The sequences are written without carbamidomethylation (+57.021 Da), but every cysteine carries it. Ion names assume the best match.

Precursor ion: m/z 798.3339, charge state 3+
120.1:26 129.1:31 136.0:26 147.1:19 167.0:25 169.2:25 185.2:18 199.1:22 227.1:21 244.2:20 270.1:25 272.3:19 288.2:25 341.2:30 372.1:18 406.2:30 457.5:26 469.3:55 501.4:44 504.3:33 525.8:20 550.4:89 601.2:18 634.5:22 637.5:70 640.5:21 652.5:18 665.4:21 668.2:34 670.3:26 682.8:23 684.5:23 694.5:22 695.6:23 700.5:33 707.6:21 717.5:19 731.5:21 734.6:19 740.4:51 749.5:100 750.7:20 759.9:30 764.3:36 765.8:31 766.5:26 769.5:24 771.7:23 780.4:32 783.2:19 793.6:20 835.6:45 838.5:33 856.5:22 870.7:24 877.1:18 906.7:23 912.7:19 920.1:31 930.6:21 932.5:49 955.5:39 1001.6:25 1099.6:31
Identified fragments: y10²⁺ 550.4; y6 637.5; y4 469.3; y8 835.6; b9-H3PO4 764.3; prec-H3PO4³⁺ 765.8; y10 1099.6; y1-H2O 129.1; b4-H2O 341.2; y14²⁺ 766.5; y10-H3PO4 1001.6; b3-H2O 270.1; b3 288.2; b2-H2O 199.1; b7 694.5; y12²⁺ 634.5; y1 147.1; y3 372.1
Sequence: ESAAPAS[Phospho]PAPS[Phospho]PAPS[Phospho]PTPAPPQK (good, 85%); alternatively ES[Phospho]AAPASPAPS[Phospho]PAPS[Phospho]PTPAPPQK (speculative, 5%); alternatively ESAAPAS[Phospho]PAPS[Phospho]PAPSPT[Phospho]PAPPQK (speculative, 5%)
The doubt is over which residue is modified.
Modified residues: phosphorylation on S7, phosphorylation on S11 and phosphorylation on S15
Calculated mass: 2391.9790 Da
Explained intensity: 33%
Source protein: MAP7 domain-containing protein 1 (MAP7D1, Q3KQU3)
Protein's organism: Homo sapiens
Neutral mass: 2391.980 Da
Residues whose order the peaks leave open: E1-A3, A4-S7, P8-A9, P10-S11, P12-A13, P14-S15, P16-T17, P18-A19, P21-Q22

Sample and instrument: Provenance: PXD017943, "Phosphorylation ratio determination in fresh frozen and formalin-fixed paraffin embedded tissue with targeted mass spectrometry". The sample originates from Homo sapiens. Sample details: material: formalin-fixed paraffin-embedded brain tissue; clinical group: glioblastoma multiforme. Acquisition was done on Orbitrap Fusion Lumos. Fragments were measured at unit resolution, so match them within 0.5 m/z.